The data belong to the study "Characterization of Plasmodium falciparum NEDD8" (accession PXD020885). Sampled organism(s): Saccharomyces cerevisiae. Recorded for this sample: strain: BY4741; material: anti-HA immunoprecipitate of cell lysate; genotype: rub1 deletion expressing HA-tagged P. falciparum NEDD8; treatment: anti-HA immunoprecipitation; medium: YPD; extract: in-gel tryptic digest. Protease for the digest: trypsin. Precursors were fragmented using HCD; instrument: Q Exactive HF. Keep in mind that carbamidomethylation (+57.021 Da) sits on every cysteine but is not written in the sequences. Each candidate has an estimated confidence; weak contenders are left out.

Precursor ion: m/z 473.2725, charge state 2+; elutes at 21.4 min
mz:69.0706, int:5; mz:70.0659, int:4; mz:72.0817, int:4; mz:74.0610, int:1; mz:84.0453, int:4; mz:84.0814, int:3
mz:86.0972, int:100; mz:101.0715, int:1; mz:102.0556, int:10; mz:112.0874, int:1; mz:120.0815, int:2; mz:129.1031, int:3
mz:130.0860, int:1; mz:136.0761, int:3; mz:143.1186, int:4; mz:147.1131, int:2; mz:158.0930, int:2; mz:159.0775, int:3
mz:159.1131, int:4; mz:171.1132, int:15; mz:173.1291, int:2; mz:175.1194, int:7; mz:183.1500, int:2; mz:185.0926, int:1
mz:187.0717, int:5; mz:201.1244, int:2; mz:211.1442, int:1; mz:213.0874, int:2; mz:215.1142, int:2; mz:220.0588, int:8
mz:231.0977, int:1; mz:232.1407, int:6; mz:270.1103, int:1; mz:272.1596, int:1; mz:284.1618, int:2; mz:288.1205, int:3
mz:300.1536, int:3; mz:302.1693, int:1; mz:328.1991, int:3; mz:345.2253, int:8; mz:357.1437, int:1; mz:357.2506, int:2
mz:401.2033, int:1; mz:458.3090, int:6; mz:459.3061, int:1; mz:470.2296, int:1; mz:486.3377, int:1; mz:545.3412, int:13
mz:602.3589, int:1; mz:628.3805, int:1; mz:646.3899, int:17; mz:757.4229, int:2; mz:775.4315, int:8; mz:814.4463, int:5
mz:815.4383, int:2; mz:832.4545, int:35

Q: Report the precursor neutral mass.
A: 944.530 Da, obtained as 2 × (m/z − 1.00728).

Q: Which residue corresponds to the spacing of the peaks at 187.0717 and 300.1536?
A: Measured gap 113.0819 versus residue mass 113.0841: a match to leucine or isoleucine (L/I).

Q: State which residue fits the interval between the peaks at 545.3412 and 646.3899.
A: Gap 101.0487: threonine (T), residue mass 101.0477.

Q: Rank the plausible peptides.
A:
* ADLTELRK (prob. 85%)

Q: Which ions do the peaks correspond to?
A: 86.0972 -> Imm-L/I | 646.3899 -> y5 | 545.3412 -> y4 | 102.0556 -> Imm-E | 187.0717 -> b2 | 84.0453 -> Imm-E-H2O | 84.0814 -> Imm-K-NH3 | 300.1536 -> b3 | 129.1031 -> y1-H2O | 159.0775 -> a2 | 147.1131 -> y1 | 213.0874 -> int TE-H2O | 112.0874 -> Imm-R-NH3 | 74.0610 -> Imm-T | 130.0860 -> y1-NH3 | 401.2033 -> b4 | 231.0977 -> int TE | 628.3805 -> y5-H2O | 272.1596 -> a3

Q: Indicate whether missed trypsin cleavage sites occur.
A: 1; cleavage was missed after R7.

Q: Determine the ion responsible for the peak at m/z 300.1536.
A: Peak at m/z 300.1536, assigned b3: the first 3 residues (ADL), charge 1+.

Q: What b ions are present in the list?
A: b2, b3 and b4.

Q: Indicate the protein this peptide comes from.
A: Nucleoporin NUP145 (NUP145, P49687), residues 363 to 370.